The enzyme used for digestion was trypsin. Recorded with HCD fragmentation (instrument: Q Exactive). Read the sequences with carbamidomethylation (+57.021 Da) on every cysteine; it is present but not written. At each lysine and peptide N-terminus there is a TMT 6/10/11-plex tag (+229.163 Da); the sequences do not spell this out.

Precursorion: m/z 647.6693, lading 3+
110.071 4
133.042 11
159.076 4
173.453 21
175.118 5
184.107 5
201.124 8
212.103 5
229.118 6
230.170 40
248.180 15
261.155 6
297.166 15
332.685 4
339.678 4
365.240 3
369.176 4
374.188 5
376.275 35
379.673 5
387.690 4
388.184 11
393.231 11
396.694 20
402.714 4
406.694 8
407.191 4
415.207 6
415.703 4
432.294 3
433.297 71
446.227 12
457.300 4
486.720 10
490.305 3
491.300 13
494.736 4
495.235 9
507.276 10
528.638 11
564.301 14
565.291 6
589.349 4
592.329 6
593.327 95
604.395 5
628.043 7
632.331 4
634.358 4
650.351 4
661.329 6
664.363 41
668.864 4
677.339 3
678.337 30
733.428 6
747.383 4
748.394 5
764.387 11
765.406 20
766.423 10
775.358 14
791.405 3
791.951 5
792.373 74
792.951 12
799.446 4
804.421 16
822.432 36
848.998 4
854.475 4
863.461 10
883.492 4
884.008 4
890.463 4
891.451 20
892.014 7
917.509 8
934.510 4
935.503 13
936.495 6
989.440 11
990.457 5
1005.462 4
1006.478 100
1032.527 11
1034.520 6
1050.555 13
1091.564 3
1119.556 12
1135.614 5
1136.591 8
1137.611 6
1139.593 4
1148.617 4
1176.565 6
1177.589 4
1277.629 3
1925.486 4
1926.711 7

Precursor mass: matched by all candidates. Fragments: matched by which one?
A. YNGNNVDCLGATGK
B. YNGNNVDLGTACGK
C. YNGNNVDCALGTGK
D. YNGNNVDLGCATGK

Best fit: B

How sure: 99%
Peak identities: 133.042 -> imm. C(cam) | 159.076 -> GT internal | 201.124 -> DL-CO internal | 229.118 -> DL internal | 230.170 -> cleaved tag | 297.166 -> y3^2+ | 332.685 -> y4^2+ | 365.240 -> a1 | 376.275 -> y1 | 393.231 -> b1 | 402.714 -> y6-H2O^2+ | 433.297 -> y2 | 507.276 -> b2 | 564.301 -> b3 | 593.327 -> y3 | 632.331 -> y10^2+ | 664.363 -> y4 | 678.337 -> b4 | 748.394 -> y5-NH3 | 764.387 -> a5 | 765.406 -> y5 | 775.358 -> b5-NH3 | 792.373 -> b5 | 804.421 -> y6-H2O | 822.432 -> y6 | 891.451 -> b6 | 917.509 -> y7-H2O | 935.503 -> y7 | 989.440 -> b7-NH3 | 1006.478 -> b7 | 1032.527 -> y8-H2O | 1050.555 -> y8 | 1091.564 -> a8 | 1119.556 -> b8 | 1176.565 -> b9 | 1277.629 -> b10